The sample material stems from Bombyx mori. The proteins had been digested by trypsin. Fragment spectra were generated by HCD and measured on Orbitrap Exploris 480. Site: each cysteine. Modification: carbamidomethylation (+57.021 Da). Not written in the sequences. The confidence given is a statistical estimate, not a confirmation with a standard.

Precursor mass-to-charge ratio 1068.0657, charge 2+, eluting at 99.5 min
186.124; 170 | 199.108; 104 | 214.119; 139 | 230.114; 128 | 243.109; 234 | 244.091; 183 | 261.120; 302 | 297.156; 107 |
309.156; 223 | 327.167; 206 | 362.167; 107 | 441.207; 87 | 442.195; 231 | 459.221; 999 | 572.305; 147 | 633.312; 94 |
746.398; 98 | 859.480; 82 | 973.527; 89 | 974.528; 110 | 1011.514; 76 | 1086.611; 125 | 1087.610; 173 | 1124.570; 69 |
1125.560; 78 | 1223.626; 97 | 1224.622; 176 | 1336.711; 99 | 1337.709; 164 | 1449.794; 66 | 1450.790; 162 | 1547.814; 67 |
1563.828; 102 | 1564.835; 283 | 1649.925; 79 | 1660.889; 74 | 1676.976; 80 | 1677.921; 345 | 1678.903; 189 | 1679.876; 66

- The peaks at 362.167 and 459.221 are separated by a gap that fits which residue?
  Gap: 97.054 | Match: proline (P) | Residue mass: 97.053

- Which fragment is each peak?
  261.120: y2 | 362.167: y3 | 459.221: y4 | 572.305: y5 | 214.119: b2 | 1223.626: b11 | 1336.711: b12 | 1449.794: b13 | 1563.828: b14 | 243.109: y2-H2O | 244.091: y2-NH3 | 441.207: y4-H2O | 442.195: y4-NH3 | 297.156: b3-H2O | 186.124: a2 | 199.108: PT internal | 230.114: TQ internal | 309.156: PTQ-H2O internal | 327.167: PTQ internal | 633.312: PHGQNV internal

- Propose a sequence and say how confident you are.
  NVTYLPHGQNVLLNLPTQN
Chance of being right: 99%

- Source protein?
  Prohibitin (692987, Q2F5J2), residues 256 to 274.